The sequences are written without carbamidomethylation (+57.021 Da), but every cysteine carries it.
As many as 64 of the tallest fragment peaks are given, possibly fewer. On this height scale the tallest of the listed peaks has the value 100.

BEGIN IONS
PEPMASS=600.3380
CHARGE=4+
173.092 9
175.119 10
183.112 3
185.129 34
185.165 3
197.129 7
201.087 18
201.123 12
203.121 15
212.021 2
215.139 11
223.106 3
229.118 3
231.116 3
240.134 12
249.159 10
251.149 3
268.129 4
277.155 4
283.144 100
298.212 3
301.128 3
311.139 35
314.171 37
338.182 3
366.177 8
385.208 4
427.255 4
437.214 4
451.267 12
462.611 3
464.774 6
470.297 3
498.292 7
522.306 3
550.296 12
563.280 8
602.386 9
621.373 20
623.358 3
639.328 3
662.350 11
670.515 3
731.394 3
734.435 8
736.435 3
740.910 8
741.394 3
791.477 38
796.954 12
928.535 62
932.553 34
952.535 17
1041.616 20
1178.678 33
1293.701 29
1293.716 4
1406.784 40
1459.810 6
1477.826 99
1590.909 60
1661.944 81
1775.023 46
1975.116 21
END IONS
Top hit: FYLAELALALDHLHGLGIIYR, 99%
Formula: C115H176N28O28
Monoisotopic mass: 2397.3209 Da
Precursor error: +0.8 ppm
Bond coverage: 17 of 20
Species: Nematostella vectensis
Precursor neutral mass: 2397.323 Da
Ion assignments: {"173.09": "internal AE-CO", "175.12": "y1", "185.13": "internal LA", "201.09": "internal AE", "201.12": "internal LD-CO", "229.12": "internal LD", "249.16": "internal YL-CO", "251.15": "internal HL", "277.16": "internal YL", "283.14": "a2", "298.21": "internal LAL", "311.14": "b2", "314.17": "internal LAE", "338.18": "y2", "366.18": "internal LDH", "385.21": "internal AELA", "427.26": "internal LAEL", "437.21": "internal ALDH", "451.27": "y3", "464.77": "y8++", "621.37": "y5", "791.48": "y7", "928.54": "y8", "952.54": "y17++", "1041.62": "y9", "1178.68": "y10", "1293.70": "y11", "1406.78": "y12", "1459.81": "y13-H2O", "1477.83": "y13", "1590.91": "y14", "1661.94": "y15", "1775.02": "y16", "1975.12": "y18"}

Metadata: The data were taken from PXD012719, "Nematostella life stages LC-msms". The sample is from Nematostella vectensis. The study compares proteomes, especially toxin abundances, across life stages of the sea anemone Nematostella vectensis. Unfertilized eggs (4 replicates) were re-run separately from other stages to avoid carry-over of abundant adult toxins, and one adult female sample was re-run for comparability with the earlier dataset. Digest: trypsin. Spectrometer: Q Exactive. Processing: isotope clusters collapsed and converted to charge 1; other peaks left as measured.